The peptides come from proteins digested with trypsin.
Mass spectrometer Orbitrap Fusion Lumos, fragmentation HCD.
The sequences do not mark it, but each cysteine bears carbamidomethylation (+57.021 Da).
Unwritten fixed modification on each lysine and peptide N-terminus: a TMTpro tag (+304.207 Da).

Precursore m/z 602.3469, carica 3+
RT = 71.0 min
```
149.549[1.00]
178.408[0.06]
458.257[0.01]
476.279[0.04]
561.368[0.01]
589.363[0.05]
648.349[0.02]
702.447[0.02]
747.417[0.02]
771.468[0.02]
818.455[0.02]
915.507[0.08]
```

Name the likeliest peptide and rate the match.
NGILSTPAVSCIIR
Certainty: near certain, 99%

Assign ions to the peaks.
648.349	y5+
747.417	y6+ +V
818.455	y7+ +A
915.507	y8+ +P
458.257	y8++
476.279	b2+ +NG
589.363	b3+ +I
702.447	b4+ +L
771.468	b5-H2O+
561.368	a3+

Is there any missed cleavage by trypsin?
Zero.